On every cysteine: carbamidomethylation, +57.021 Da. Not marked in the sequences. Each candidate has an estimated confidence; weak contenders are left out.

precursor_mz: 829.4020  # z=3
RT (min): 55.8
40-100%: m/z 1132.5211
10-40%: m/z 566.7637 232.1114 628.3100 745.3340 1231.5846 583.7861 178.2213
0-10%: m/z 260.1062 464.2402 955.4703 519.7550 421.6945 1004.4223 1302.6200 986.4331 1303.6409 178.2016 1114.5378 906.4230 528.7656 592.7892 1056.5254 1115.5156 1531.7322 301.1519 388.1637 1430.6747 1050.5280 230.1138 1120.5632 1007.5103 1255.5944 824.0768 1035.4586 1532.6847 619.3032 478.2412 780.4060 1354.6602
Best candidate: CVQKDNPLTQAVPECQRWEK, 0.99
PTMs: only the fixed ones; Formula: C105H168N32O34S2; Order not fixed by the main ion series: C1-V2, K4-N6, C15-K20
Peak labels: 230.1138 -> TQ internal, 232.1114 -> a_2, 260.1062 -> b_2, 301.1519 -> TQA internal, 388.1637 -> b_3, 421.6945 -> b_7^2, 478.2412 -> b_8^2, 519.7550 -> b_9-H2O^2, 528.7656 -> b_9^2, 566.7637 -> y_8^2, 583.7861 -> b_10-H2O^2, 592.7892 -> b_10^2, 619.3032 -> b_11-H2O^2, 628.3100 -> b_11^2, 745.3340 -> b_6, 906.4230 -> y_6, 955.4703 -> b_8, 1035.4586 -> y_7, 1056.5254 -> b_9, 1115.5156 -> y_8-NH3, 1132.5211 -> y_8, 1231.5846 -> y_9, 1255.5944 -> b_11, 1302.6200 -> y_10, 1354.6602 -> b_12, 1430.6747 -> y_11, 1531.7322 -> y_12

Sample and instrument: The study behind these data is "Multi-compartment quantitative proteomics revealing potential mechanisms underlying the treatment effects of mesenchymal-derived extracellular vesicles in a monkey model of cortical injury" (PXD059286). Taxon: Macaca mulatta. Conditions of this sample: material: depleted plasma; health: cortical injury of primary motor cortex; time: 14 days after injury (before second infusion). The digestion used trypsin. Fragmentation by HCD; spectra measured on Orbitrap Fusion Lumos.